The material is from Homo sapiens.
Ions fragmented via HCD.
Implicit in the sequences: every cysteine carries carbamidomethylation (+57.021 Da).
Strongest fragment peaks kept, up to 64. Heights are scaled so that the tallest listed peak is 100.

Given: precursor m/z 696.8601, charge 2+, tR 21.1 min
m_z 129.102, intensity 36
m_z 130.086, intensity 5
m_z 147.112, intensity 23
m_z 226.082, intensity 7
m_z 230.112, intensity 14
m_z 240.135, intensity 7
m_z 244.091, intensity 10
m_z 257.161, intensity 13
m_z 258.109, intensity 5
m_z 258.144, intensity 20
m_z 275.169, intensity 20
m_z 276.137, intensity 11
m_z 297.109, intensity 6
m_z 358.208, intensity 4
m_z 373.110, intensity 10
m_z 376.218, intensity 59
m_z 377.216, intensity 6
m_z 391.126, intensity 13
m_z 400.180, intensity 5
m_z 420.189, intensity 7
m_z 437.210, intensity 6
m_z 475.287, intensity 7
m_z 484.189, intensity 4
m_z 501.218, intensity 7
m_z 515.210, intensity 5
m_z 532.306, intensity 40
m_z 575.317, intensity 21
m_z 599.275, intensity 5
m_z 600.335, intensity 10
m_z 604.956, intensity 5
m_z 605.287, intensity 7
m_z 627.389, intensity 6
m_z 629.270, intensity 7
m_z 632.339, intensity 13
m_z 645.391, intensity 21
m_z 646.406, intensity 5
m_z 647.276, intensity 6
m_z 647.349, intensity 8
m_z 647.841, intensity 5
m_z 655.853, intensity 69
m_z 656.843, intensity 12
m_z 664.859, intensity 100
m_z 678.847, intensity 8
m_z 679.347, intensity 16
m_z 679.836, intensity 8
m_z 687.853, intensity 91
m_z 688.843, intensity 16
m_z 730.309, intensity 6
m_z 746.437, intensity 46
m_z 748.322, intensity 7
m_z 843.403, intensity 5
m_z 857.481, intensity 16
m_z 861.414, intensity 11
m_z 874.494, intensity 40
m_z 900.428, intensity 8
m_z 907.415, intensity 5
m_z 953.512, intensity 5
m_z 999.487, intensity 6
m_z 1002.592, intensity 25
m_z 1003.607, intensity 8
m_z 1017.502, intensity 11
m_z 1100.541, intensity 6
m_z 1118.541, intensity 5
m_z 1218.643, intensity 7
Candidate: ENM(ox)KQTLGVTQK - 99%
Chemical formula: C57H101N17O21S
Calculated mass: 1391.7079 Da
Protein match: Mitochondrial adenyl nucleotide antiporter SLC25A24 (SLC25A24, Q6NUK1)
Organism: Homo sapiens
Assignments:
- 147.112: y1+
- 275.169: y2+
- 376.218: y3+
- 475.287: y4+
- 532.306: y5+
- 645.391: y6+
- 746.437: y7+
- 874.494: y8+
- 1002.592: y9+
- 575.317: y10++
- 632.339: y11++
- 244.091: b2+
- 391.126: b3+
- 647.276: b5+
- 748.322: b6+
- 861.414: b7+
- 1017.502: b9+
- 1118.541: b10+
- 129.102: y1-H2O+
- 130.086: y1-NH3+
- 257.161: y2-H2O+
- 258.144: y2-NH3+
- 358.208: y3-H2O+
- 627.389: y6-H2O+
- 600.335: y11-CH4SO++
- 226.082: b2-H2O+
- 501.218: b4-H2O+
- 629.270: b5-H2O+
- 730.309: b6-H2O+
- 843.403: b7-H2O+
- 900.428: b8-H2O+
- 999.487: b9-H2O+
- 1100.541: b10-H2O+
- 664.859: precursor-CH4SO++
- 687.853: precursor-H2O++
- 230.112: internal-QT
- 276.137: internal-M(ox)K